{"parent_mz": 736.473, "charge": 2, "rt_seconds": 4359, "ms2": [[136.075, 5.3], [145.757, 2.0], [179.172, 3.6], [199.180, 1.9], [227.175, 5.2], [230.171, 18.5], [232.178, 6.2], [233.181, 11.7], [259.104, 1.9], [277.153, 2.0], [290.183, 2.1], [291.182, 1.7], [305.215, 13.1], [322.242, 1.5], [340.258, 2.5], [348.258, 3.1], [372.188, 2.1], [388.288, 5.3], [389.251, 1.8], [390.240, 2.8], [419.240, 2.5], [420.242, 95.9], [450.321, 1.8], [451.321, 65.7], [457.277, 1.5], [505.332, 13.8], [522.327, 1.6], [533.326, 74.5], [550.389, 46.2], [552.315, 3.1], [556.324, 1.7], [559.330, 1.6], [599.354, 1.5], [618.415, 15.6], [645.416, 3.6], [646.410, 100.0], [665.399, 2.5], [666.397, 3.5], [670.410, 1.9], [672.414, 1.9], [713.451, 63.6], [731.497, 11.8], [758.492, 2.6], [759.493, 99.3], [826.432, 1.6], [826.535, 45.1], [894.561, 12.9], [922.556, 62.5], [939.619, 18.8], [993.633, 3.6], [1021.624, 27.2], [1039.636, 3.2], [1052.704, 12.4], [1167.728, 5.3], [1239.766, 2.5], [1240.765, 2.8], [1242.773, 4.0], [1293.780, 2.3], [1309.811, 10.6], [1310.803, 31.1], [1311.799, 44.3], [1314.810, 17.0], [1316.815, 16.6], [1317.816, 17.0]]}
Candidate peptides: {"(tmtpro)-DIILYVK(tmtpro)": "99%"}
Calculated monoisotopic mass: 1470.9307 Da; Intensity explained: 76%; Backbone bonds with an ion: 6 of 6; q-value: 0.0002; Protein match: eIF5-mimic protein 2 (BZW1, Q7L1Q6); Location: 273-279; Species: Homo sapiens
Identified fragments: imm Y at 136.075 | int II-CO at 199.180 | int II at 227.175 | int LY at 277.153 | tag ion at 305.215 | int IIL at 340.258 | int ILY at 390.240 | b1 at 420.242 | y1 at 451.321 | a2 at 505.332 | b2 at 533.326 | y2 at 550.389 | a3 at 618.415 | b3 at 646.410 | y3 at 713.451 | a4 at 731.497 | b4 at 759.493 | y4 at 826.535 | a5 at 894.561 | b5 at 922.556 | y5 at 939.619 | a6 at 993.633 | b6 at 1021.624 | y6 at 1052.704

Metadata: This one is from Homo sapiens. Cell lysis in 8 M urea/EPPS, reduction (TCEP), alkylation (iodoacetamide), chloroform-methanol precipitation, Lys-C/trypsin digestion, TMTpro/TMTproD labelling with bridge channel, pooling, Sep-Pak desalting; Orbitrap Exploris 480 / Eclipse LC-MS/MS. Experimental condition: material: cells. Digested with trypsin. Fragmentation by HCD.